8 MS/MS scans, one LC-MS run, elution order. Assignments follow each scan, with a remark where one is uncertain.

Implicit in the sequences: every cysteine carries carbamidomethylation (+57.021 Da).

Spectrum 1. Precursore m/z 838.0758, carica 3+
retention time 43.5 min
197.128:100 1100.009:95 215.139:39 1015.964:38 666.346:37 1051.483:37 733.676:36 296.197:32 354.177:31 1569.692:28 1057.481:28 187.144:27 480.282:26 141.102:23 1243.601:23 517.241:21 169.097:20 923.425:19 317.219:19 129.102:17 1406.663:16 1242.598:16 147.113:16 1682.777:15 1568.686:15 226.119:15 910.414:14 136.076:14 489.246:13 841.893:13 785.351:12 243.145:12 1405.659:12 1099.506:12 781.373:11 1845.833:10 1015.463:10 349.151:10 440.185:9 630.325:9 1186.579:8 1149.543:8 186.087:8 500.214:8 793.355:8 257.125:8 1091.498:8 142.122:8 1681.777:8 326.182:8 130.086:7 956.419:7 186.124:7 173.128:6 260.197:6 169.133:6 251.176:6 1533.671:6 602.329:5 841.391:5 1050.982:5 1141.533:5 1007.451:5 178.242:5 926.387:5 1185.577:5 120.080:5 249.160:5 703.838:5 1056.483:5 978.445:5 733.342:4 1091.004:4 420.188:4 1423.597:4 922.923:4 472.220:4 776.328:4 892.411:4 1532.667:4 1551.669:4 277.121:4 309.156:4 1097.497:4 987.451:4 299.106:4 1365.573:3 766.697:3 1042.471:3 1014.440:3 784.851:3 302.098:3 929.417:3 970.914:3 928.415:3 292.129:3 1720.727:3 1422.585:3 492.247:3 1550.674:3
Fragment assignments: 147.113 y1 +K, 317.219 y3 +LG, 480.282 y4 +Y, 1568.686 b15, 1681.777 b16 +L, 129.102 y1-H2O, 130.086 y1-NH3, 186.124 y2-H2O, 1550.674 b15-H2O, 120.080 F immonium, 136.076 Y immonium, 1551.669 b15-H2O M+1, 1569.692 b15 M+1, 1682.777 b16 M+1
Proposed sequence: VVSLFCGCGGM[Oxidation]DLGVLGGFSYLGK via the M+3 peak
How sure: 0.55
Close rivals: none
Neutral mass: 2511.206 Da (M+3 peak)

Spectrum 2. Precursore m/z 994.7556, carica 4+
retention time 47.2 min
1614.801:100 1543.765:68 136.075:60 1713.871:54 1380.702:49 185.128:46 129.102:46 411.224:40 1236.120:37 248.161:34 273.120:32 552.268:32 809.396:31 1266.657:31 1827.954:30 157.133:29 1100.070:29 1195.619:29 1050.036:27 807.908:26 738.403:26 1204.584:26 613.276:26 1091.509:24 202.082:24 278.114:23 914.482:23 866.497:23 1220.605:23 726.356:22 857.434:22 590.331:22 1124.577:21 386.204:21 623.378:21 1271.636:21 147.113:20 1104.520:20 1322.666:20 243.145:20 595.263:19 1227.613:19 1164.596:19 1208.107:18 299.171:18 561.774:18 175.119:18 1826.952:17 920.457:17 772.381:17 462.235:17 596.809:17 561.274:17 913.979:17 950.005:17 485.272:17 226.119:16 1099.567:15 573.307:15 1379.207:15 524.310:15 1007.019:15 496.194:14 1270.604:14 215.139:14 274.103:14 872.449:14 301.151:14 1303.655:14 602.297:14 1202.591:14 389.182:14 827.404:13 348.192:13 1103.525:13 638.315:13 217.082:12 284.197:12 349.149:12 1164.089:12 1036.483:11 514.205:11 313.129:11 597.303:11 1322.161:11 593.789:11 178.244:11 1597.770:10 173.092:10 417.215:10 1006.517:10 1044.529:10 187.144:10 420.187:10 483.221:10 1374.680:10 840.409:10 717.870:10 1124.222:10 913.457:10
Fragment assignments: 147.113 y1 +K, 248.161 y2 +T, 411.224 y3 +Y, 524.310 y4 +L, 623.378 y5 +V, 738.403 y6 +D, 866.497 y7 +K, 1124.577 y9 +EE, 1195.619 y10 +A, 1266.657 y11 +A, 1380.702 y12 +N, 1543.765 y13 +Y, 772.381 y13++, 1614.801 y14 +A, 807.908 y14++, 1713.871 y15 +V, 857.434 y15++, 1826.952 y16 +L, 913.979 y16++, 1006.517 y18++ +NA, 1050.036 y19++ +S, 1099.567 y20++ +V, 1164.089 y21++ +E, 1236.120 y23++ +GS, 1271.636 y24++ +A, 1322.161 y25++ +T, 185.128 b2 +IA, 348.192 b3 +Y, 462.235 b4 +N, 590.331 b5 +K, 920.457 b7 +W[Oxidation]Q, 561.274 b9++ +NS, 1220.605 b10 +V, 717.870 b12++ +LT, 129.102 y1-H2O, 1597.770 y14-NH3, 1227.613 y23-NH3++, 573.307 b5-NH3, 1103.525 b9-H2O, 1104.520 b9-NH3, 552.268 b9-H2O++, 1202.591 b10-H2O, 602.297 b10-NH3++, 157.133 a2, 173.092 TA internal, 187.144 LT-CO internal, 202.082 NS internal, 215.139 LT internal, 217.082 SE internal, 243.145 NK internal, 273.120 SNA internal, 274.103 GSE internal, 278.114 YN internal, 284.197 ALV internal, 299.171 NAL internal, 301.151 NSV internal, 349.149 AYN internal, 386.204 SNAL internal, 420.187 AYNA internal, 136.075 Y immonium, 561.774 b9++ M+1, 914.482 y16++ M+1, 1007.019 y18++ M+1, 1100.070 y20++ M+1, 1164.596 y21++ M+1, 1322.666 y25++ M+1, 1827.954 y16 M+1
Proposed sequence: IAYNKW[Oxidation]QNSVLTAGSEVSNALVAYNAAEEKDVLYTK
How sure: 0.70
Close rivals: none
Neutral mass: 3974.993 Da

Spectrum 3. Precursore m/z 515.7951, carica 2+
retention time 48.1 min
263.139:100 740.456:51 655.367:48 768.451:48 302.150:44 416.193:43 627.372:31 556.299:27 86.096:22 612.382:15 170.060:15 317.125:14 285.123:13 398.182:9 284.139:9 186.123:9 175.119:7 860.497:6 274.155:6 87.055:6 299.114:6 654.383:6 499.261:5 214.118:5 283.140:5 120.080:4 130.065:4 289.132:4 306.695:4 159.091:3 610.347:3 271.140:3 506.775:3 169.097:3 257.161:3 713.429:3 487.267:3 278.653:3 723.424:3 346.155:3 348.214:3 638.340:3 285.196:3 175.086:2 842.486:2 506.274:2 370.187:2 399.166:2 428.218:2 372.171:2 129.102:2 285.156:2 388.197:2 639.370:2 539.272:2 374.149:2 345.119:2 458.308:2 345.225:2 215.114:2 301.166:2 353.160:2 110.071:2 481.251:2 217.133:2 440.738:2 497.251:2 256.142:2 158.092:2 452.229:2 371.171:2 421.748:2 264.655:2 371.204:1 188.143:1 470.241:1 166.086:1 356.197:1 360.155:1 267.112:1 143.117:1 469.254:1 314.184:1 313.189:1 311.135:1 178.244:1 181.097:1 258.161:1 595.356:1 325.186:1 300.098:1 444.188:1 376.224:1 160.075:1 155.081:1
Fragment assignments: 166.086 y1 +F, 263.139 y2 +P, 376.224 y3 +I, 556.299 b4, 278.653 b4++, 655.367 b5 +V, 768.451 b6 +I, 539.272 b4-NH3, 638.340 b5-NH3, 627.372 a5, 740.456 a6, 86.096 L/I immonium, 87.055 N immonium, 120.080 F immonium, 159.091 W immonium
Proposed sequence: RVWNVIPF
How sure: 0.85
Close rivals: none
Mods: none | Monoisotopic mass: 1029.5760 Da | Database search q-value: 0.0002 | Neutral mass: 1029.576 Da | Peptide ends: one end was not made by the enzyme | Residues whose order the peaks leave open: R1-N4

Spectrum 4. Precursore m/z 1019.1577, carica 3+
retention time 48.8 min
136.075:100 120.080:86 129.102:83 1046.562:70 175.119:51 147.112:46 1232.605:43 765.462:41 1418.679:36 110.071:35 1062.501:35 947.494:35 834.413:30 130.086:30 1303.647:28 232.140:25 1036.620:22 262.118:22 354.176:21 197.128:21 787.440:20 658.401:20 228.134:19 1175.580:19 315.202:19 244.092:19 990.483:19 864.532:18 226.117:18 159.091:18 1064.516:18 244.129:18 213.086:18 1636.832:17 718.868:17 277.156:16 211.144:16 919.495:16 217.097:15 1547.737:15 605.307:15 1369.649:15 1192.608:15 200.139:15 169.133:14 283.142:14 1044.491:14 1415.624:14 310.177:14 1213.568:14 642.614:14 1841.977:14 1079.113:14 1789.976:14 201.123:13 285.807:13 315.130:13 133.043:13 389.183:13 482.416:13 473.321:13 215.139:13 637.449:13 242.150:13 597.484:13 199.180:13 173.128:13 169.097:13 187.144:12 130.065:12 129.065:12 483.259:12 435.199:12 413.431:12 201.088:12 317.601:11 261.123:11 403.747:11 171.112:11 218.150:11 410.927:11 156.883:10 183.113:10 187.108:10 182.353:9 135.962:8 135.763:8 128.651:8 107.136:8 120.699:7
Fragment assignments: 175.119 y1 +R, 232.140 y2 +G, 473.321 y4 +KL, 658.401 y6 +AN, 787.440 y7 +E, 1062.501 y9 +CD, 1175.580 y10 +L, 1232.605 y11 +G, 1303.647 y12 +A, 1418.679 y13 +D, 435.199 b3 +DRY, 605.307 b5 +GI, 834.413 b7 +TQ, 947.494 b8 +L, 1046.562 b9 +V, 718.868 b12++ +FNE, 1044.491 y9-H2O, 919.495 a8, 242.150 AGL internal, 244.092 DAG internal, 315.130 NEA internal, 120.080 F immonium, 133.043 C(cam) immonium, 136.075 Y immonium
Proposed sequence: DRYGITQLVFNEAEDAGLCDEANKLGR via the M+1 peak
How sure: 0.99
Close rivals: none
Mods: only the fixed ones | Monoisotopic mass: 3053.4513 Da | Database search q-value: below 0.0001 | Source protein: Aspartate--tRNA ligase (aspS, A0A2D3NFK7) | Organism: Prevotella intermedia | Neutral mass: 3054.451 Da (M+1 peak) | Residues whose order the peaks leave open: D1-Y3, G4-I5, T6-Q7, F10-E12, A13-E14, C19-D20, A22-N23, K24-L25

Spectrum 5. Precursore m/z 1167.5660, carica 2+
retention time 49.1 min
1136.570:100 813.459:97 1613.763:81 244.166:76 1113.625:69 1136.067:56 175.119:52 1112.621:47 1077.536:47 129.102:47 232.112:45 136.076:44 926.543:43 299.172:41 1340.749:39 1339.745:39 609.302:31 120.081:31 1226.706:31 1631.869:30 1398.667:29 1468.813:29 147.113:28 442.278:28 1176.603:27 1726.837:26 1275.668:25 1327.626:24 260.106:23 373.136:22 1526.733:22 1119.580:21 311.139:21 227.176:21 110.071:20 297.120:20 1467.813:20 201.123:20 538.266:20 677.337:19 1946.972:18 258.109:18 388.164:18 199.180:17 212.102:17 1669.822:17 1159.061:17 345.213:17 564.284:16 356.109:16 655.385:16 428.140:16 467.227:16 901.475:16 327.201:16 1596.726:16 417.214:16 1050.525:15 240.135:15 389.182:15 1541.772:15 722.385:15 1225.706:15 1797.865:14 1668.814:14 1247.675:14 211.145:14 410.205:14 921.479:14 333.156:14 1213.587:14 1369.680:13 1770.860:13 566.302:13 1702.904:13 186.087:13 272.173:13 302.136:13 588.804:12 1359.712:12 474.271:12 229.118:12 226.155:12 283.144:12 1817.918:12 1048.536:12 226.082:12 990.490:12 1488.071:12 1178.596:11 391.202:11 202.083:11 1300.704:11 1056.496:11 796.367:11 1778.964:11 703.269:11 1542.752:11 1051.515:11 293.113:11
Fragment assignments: 175.119 y1 +R, 442.278 y4 +GPL, 655.385 y6 +NV, 813.459 y8 +GT, 926.543 y9 +I, 1112.621 y10 +W, 1225.706 y11 +L, 1339.745 y12 +N, 1631.869 y14 +YQ[Deamidated], 1702.904 y15 +A, 1817.918 y16 +D, 1946.972 y17 +E, 260.106 b2 +CV, 388.164 b3 +Q, 703.269 b6 +EDA, 232.112 a2, 1159.061 p-NH3++, 373.136 QED internal, 136.076 Y immonium, 1340.749 y12 M+1
Proposed sequence: CVQEDAYQ[Deamidated]NLWIGTNVGPLR
How sure: 0.65
Close rivals: CVQEDAYQN[Deamidated]LWIGTNVGPLR - 0.30
The site of the modification is ambiguous.
Neutral mass: 2333.117 Da

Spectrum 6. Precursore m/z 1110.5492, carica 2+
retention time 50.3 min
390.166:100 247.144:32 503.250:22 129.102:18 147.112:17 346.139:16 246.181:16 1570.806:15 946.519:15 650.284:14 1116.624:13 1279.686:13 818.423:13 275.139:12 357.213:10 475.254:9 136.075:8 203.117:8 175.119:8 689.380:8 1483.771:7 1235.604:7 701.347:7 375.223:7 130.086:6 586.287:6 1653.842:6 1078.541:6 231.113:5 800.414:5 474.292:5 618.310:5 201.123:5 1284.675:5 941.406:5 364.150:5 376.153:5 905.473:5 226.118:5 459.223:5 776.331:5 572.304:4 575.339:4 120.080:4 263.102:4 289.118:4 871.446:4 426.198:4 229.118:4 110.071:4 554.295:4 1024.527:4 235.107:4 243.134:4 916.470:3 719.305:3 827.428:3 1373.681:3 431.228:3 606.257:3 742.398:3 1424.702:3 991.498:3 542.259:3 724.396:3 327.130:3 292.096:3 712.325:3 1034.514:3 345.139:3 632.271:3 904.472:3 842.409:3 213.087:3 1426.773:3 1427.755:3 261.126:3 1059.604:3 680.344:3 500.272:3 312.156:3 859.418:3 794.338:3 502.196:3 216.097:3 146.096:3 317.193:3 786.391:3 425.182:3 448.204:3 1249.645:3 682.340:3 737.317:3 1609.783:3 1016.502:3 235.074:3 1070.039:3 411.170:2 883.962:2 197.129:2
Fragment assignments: 147.112 y1 +K, 246.181 y2 +V, 375.223 y3 +E, 474.292 y4 +V, 575.339 y5 +T, 689.380 y6 +N, 818.423 y7 +E, 946.519 y8 +K, 1059.604 y9 +I, 1116.624 y10 +G, 1279.686 y11 +Y, 1483.771 y13 +GF, 742.398 y13++, 1570.806 y14 +S, 859.418 y15++ +M[Oxidation], 275.139 b2 +[Delta:H(2)C(2)]-TF, 390.166 b3 +D, 503.250 b4 +L, 650.284 b5 +M[Oxidation], 737.317 b6 +S, 794.338 b7 +G, 941.406 b8 +F, 129.102 y1-H2O, 130.086 y1-NH3, 357.213 y3-H2O, 800.414 y7-H2O, 1653.842 y15-CH4SO, 827.428 y15-CH4SO++, 586.287 b5-CH4SO, 632.271 b5-H2O, 719.305 b6-H2O, 776.331 b7-H2O, 247.144 a2, 475.254 a4, 1078.541 p-CH4SO++, 201.123 TV internal, 216.097 NT internal, 229.118 DL internal, 235.074 M[Oxidation]S internal, 235.107 FD-CO internal, 261.126 LM[Oxidation] internal, 263.102 FD internal, 292.096 M[Oxidation]SG internal, 327.130 ENT-H2O internal, 345.139 ENT internal, 376.153 DLM[Oxidation] internal, 425.182 GFYG internal, 120.080 F immonium, 136.075 Y immonium
Proposed sequence: [Delta:H(2)C(2)]-TFDLM[Oxidation]SGFYGIKENTVEVK
How sure: 0.90
Close rivals: none
Mods: an acetaldehyde adduct on the N-terminus and oxidation on M5 | Monoisotopic mass: 2219.0820 Da | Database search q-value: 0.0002 | Neutral mass: 2219.084 Da | Residues whose order the peaks leave open: T1-F2

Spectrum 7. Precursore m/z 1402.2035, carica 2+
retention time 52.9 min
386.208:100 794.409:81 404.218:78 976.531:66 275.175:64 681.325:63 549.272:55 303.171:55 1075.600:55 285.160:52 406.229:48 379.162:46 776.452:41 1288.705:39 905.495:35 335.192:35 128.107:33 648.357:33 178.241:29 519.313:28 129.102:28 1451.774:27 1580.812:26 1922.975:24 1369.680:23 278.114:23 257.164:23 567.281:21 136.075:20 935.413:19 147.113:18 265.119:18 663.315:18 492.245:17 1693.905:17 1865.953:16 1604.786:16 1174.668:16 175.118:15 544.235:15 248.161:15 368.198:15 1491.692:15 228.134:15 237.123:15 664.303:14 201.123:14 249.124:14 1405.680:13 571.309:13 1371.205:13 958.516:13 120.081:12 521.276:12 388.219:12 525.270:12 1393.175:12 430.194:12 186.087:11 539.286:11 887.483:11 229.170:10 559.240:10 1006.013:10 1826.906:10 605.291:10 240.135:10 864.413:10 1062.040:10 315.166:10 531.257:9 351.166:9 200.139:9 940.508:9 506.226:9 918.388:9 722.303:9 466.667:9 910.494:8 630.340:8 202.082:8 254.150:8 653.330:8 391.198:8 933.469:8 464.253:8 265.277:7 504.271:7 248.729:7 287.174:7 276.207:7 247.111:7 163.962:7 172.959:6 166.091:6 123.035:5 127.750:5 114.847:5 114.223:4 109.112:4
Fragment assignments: 147.113 y1 +K, 248.161 y2 +T, 335.192 y3 +S, 406.229 y4 +A, 519.313 y5 +I, 648.357 y6 +E, 776.452 y7 +K, 905.495 y8 +E, 976.531 y9 +A, 1075.600 y10 +V, 1174.668 y11 +V, 1288.705 y12 +N, 1451.774 y13 +Y, 1580.812 y14 +E, 1693.905 y15 +I, 1865.953 y17 +GD, 1922.975 y18 +G, 1062.040 y20++ +IS, 303.171 b2 +[Acetyl]-LF, 404.218 b3 +T, 567.281 b4 +Y, 681.325 b5 +N, 794.409 b6 +I, 129.102 y1-H2O, 388.219 y4-H2O, 630.340 y6-H2O, 887.483 y8-H2O, 958.516 y9-H2O, 285.160 b2-H2O, 386.208 b3-H2O, 549.272 b4-H2O, 663.315 b5-H2O, 664.303 b5-NH3, 864.413 b7-NH3, 128.107 a1, 275.175 a2, 539.286 a4, 653.330 a5, 200.139 NI-CO internal, 201.123 IS internal, 202.082 SGG internal, 228.134 NI internal, 237.123 TY-CO internal, 249.124 FT internal, 265.119 TY internal, 278.114 YN internal, 315.166 NIS internal, 379.162 TYN internal, 391.198 YNI internal, 492.245 TYNI internal, 506.226 EYNV internal, 120.081 F immonium, 136.075 Y immonium
Proposed sequence: [Acetyl]-LFTYNISGGDIEYNVVAEKEIASTK
How sure: 0.90
Close rivals: none
Mods: acetylation on the N-terminus | Monoisotopic mass: 2802.3964 Da | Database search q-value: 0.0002 | Neutral mass: 2802.392 Da | Residues whose order the peaks leave open: L1-F2, G9-D10

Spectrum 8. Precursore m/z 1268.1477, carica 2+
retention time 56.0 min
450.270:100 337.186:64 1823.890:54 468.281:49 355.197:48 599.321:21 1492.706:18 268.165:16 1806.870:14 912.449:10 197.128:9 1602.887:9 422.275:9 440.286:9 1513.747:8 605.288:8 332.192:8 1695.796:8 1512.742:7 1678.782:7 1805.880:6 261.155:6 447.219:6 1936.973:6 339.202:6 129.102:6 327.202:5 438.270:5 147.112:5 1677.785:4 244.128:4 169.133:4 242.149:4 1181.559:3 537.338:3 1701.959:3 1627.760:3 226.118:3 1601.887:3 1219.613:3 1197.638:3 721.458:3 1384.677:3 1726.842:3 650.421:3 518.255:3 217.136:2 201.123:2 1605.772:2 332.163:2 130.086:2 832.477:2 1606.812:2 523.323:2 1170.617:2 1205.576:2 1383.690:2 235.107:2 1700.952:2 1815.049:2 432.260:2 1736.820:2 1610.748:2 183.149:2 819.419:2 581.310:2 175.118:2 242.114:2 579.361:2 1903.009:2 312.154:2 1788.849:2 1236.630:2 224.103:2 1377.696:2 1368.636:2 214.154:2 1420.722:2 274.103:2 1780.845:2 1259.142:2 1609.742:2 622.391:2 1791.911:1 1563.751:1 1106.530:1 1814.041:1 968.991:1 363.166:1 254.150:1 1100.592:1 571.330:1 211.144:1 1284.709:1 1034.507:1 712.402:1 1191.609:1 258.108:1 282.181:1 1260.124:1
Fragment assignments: 147.112 y1 +K, 261.155 y2 +N, 332.192 y3 +A, 447.219 y4 +D, 518.255 y5 +A, 605.288 y6 +S, 819.419 y8 +TI, 1236.630 y11 +NRF, 1383.690 y12 +F, 1512.742 y13 +E, 1627.760 y14 +D, 1726.842 y15 +V, 1823.890 y16 +P, 912.449 y16++, 1936.973 y17 +I, 968.991 y17++, 1034.507 y18++ +M, 197.128 b2 +[Delta:H(2)C(2)]-LG, 268.165 b3 +A, 355.197 b4 +S, 468.281 b5 +L, 599.321 b6 +M, 712.402 b7 +I, 129.102 y1-H2O, 130.086 y1-NH3, 244.128 y2-NH3, 1219.613 y11-NH3, 1610.748 y14-NH3, 1805.880 y16-H2O, 1806.870 y16-NH3, 337.186 b4-H2O, 450.270 b5-H2O, 581.310 b6-H2O, 169.133 a2, 327.202 a4, 440.286 a5, 571.330 a6, 1259.142 p-H2O++, 183.149 IP-CO internal, 201.123 SL internal, 211.144 IP internal, 258.108 ADA internal, 274.103 SAD internal, 312.154 PVD internal, 332.163 SLM internal, 1513.747 y13 M+1
Proposed sequence: [Delta:H(2)C(2)]-LGASLMIPVDEFNRFTISADANK
How sure: 0.90
Close rivals: none
Mods: an acetaldehyde adduct on the N-terminus | Monoisotopic mass: 2534.2839 Da | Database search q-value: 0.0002 | Neutral mass: 2534.281 Da | Residues whose order the peaks leave open: L1-G2, N13-F15, T16-I17

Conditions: Origin (species): Prevotella intermedia ATCC 25611 = DSM 20706. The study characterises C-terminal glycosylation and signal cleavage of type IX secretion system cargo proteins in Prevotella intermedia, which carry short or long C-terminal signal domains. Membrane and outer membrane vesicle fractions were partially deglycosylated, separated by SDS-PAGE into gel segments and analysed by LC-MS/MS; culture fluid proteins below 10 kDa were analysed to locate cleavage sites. The sample: strain: ATCC 25611; medium: brain-heart infusion and tryptic soy broth with hemin, vitamin K and cysteine; time: 24 h growth. The proteins were cleaved with trypsin. The experiment used Orbitrap Fusion Lumos as its mass spectrometer.